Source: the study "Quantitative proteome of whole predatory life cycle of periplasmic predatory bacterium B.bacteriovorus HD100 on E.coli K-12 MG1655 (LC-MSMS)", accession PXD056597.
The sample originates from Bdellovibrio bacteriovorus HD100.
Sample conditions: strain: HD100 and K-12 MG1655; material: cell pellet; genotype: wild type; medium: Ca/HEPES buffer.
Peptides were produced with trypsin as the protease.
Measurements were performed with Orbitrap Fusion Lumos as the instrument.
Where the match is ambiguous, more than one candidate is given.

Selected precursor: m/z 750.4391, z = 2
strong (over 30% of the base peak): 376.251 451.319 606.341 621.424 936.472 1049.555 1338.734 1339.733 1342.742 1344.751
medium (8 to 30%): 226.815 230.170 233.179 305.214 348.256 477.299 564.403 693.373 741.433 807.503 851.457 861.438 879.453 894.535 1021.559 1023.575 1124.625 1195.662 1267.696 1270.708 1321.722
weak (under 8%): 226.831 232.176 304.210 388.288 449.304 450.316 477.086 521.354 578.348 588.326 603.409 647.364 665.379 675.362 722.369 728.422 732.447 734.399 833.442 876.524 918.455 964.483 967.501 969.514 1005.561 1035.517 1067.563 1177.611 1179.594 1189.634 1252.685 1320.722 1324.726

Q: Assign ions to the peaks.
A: 451.32 (y1 +K(tmtpro)) | 564.40 (y2 +I) | 621.42 (y3 +G) | 807.50 (y4 +W) | 894.54 (y5 +S) | 1023.58 (y6 +E) | 1124.63 (y7 +T) | 376.25 (b1 +(tmtpro)-A) | 477.30 (b2 +T) | 606.34 (b3 +E) | 693.37 (b4 +S) | 879.45 (b5 +W) | 936.47 (b6 +G) | 1049.56 (b7 +I) | 876.52 (y5-H2O) | 1005.56 (y6-H2O) | 588.33 (b3-H2O) | 675.36 (b4-H2O) | 861.44 (b5-H2O) | 918.46 (b6-H2O) | 348.26 (a1) | 449.30 (a2) | 578.35 (a3) | 665.38 (a4) | 851.46 (a5) | 1021.56 (a7) | 741.43 (precursor-H2O²⁺) | 305.21 (tag ion)

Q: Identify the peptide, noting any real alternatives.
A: (tmtpro)-ATESWGIK(tmtpro)
Probability: 0.99